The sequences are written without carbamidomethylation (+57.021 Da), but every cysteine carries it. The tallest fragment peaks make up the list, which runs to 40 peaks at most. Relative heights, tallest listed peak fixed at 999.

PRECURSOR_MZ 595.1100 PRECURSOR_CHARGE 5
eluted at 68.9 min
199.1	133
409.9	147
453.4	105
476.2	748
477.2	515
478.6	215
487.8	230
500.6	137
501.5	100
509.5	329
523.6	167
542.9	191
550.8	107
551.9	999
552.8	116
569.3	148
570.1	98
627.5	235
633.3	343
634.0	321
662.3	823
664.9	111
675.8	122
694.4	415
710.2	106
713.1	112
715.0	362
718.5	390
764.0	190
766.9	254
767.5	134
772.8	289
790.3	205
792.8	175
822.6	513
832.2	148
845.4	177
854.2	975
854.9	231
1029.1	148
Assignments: y4 = 476.2, y7^2 = 409.9, y9^2 = 487.8, y12^2 = 633.3, y13^2 = 715.0, y15^2 = 822.6, b2 = 199.1, b12^2 = 664.9, b14^2 = 772.8, b15^2 = 854.2, b10^2 or y11^2 = 551.9, b15-NH3^2 or b15-H2O^2 = 845.4
Proposed sequence: TPEPRPSLSHLLSQYYGAGVARDPGFR - 90%
Formula: C133H203N39O39 | Error: +1.2 ppm | Bonds covered: 7 of 26 | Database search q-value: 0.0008 | Source protein: N-acetylmuramoyl-L-alanine amidase (PGLYRP2, Q96PD5) | Species: Homo sapiens | Measured neutral mass: 2970.514 Da

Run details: The specimen is from Homo sapiens. Recorded for this sample: material: blood plasma, immunodepleted of 14 abundant proteins. Proteolytic enzyme: trypsin. Fragmentation by CID; spectra measured on LTQ Orbitrap Elite. Fragment m/z values are accurate only to about 0.5.